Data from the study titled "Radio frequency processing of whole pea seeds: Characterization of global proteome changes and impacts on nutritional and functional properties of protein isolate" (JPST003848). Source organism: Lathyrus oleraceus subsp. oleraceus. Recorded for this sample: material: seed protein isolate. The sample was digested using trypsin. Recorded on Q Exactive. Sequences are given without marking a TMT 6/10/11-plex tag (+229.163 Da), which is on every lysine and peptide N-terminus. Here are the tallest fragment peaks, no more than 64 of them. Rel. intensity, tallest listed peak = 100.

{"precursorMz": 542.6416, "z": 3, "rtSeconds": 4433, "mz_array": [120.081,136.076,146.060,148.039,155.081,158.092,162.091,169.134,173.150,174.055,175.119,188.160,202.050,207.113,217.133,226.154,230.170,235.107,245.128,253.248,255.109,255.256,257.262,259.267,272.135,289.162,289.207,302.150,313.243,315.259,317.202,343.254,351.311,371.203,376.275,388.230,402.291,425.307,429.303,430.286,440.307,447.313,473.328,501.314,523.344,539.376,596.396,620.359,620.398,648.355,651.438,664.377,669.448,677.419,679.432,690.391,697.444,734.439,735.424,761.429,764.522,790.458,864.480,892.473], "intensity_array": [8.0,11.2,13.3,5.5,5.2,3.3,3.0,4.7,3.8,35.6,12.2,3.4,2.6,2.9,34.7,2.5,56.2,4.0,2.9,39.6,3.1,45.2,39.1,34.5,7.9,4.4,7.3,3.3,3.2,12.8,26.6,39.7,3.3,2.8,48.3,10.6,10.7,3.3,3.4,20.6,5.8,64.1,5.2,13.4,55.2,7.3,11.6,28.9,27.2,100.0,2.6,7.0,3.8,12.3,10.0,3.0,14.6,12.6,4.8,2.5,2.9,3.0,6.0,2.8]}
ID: SLW[Dioxidation]PFGGPFK
Est. probability: 0.90
Modified residues: dioxidation on W3
Error: +0.7 ppm
Matched intensity: 43%
Bond coverage: 8 of 9
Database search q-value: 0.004
Neutral mass: 1624.903 Da
Matched peaks: 120.081 [immonium F] | 230.170 [tag ion] | 289.207 [a1] | 302.150 [internal-PFG] | 317.202 [b1] | 376.275 [y1] | 402.291 [a2] | 430.286 [b2] | 523.344 [y2] | 620.359 [a3] | 620.398 [y3] | 648.355 [b3] | 677.419 [y4] | 734.439 [y5] | 864.480 [y6-NH3] | 892.473 [b5]